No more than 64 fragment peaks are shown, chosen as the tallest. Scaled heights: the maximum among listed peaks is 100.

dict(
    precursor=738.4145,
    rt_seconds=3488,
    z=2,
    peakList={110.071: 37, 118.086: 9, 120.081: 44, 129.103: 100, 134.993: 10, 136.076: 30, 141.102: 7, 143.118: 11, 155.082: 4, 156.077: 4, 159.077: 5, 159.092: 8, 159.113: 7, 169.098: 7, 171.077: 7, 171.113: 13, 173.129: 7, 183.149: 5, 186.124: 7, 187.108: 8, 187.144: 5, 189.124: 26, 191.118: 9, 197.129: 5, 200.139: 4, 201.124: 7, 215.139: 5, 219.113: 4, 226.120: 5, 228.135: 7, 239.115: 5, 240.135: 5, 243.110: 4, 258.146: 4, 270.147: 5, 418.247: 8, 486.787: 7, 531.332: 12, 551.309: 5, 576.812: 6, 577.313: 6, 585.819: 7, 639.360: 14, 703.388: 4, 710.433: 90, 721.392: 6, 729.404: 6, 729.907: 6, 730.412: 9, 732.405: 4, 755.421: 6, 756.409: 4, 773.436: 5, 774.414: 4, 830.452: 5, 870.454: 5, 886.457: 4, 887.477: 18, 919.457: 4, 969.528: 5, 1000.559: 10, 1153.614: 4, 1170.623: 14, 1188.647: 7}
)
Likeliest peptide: AFKAINQGGLTSVAV - 0.99
Modified residues: none | Molecular formula: C66H110N18O20 | Monoisotopic mass: 1474.8144 Da | Share of listed intensity explained: 35% | Cleavages seen: 11 of 14 | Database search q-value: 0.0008
Fragment annotation:
y1+	118.086
imm(F)	120.081
y2-H2O+	171.113
y2+	189.124
a2+	191.118
b2+	219.113
internal GGL	228.135
internal SVA-H2O	240.135
internal QGG	243.110
internal SVA	258.146
b4+	418.247
b5+	531.332
b11++	551.309
b12-H2O++	585.819
parent-H2O++	729.404
parent-NH3++	729.907
parent-NH3++ iso1	730.412
b7-H2O+	755.421
b7-NH3+	756.409
b7+	773.436
b8+	830.452
b9-NH3+	870.454
b9+	887.477
b10+	1000.559
b12-H2O+	1170.623
b12+	1188.647

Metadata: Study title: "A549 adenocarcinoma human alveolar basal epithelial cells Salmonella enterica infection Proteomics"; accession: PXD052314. Species listed for the study: Escherichia coli and Homo sapiens. A549 cells infected with Salmonella enterica; MAPP proteasome-peptide isolation, proteasome pull-down and whole-cell extract; trypsin digestion for shotgun; label-free LC-MS/MS on Orbitrap Exploris 480. No protease was added before measurement. Mass spectrometer: Orbitrap Exploris 480. Fragmentation method: HCD.